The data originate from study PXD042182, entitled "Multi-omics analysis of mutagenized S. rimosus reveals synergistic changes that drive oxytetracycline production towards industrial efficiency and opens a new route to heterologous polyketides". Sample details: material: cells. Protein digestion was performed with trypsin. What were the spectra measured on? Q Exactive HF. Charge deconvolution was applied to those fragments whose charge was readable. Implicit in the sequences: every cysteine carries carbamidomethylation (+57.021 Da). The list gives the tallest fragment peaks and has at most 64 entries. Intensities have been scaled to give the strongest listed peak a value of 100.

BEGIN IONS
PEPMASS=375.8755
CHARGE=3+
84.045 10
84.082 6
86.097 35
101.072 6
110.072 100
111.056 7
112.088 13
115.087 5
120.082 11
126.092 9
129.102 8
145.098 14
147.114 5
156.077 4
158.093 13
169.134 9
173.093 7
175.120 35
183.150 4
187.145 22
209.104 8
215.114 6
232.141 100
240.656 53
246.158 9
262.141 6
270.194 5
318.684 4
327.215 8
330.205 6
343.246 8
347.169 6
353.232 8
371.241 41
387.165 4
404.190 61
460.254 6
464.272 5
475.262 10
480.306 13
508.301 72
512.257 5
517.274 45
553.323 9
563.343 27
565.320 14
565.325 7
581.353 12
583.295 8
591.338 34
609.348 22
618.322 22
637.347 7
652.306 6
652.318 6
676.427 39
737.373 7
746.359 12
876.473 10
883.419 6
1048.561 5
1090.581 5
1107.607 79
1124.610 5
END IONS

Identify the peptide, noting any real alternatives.
RLTHTLGDGR
Match confidence: 0.99

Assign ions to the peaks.
immonium L/I 86.097; immonium H 110.072; immonium R-NH3 112.088; y1-NH3 158.093; y1 175.120; y2-NH3 215.114; y2 232.141; b2 270.194; a3 343.246; y3 347.169; b3-H2O 353.232; b3 371.241; y4-NH3 387.165; y4 404.190; a4 480.306; b4 508.301; y5 517.274; a5 581.353; b5-H2O 591.338; b5 609.348; y6 618.322; y7-H2O 737.373; b8-H2O 876.473